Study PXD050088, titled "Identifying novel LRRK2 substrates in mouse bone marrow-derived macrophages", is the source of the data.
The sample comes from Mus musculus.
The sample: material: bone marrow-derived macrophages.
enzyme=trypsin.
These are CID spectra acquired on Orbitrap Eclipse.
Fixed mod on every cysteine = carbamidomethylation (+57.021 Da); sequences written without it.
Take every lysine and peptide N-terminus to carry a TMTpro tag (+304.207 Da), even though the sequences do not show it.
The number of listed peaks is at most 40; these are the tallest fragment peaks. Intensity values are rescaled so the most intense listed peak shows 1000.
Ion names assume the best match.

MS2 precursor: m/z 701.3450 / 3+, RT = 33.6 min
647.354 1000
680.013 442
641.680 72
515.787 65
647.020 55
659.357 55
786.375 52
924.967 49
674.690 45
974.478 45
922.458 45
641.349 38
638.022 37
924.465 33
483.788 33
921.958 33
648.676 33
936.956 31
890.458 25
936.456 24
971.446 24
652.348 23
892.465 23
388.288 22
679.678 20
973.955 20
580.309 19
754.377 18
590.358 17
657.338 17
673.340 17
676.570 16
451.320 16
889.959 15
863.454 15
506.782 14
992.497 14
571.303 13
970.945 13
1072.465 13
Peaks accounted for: 451.320 = y1, 515.787 = y5 2+, 580.309 = y6 2+, 673.340 = y8 2+, 590.358 = b2, 1072.465 = b6, 483.788 = y5-CH4SO 2+, 506.782 = y5-H2O 2+, 571.303 = y6-H2O 2+, 974.478 = b6-H3PO4, 680.013 = precursor-CH4SO 3+
Best match: RES[+79.9663]GEEFRM[+15.9949]EK
Est. probability: 0.90
Chemical formula: C73[13C]14H143N20[15N]4O31PS | Theoretical neutral mass: 2101.0161 Da | Bond coverage: 5 of 10 | Source protein: Alpha-2-macroglobulin receptor-associated protein (Lrpap1, P55302) | Position in protein: 51-61 | Neutral mass: 2101.013 Da | Residues the ladder does not order: R1-E2, G4-E5, F7-E10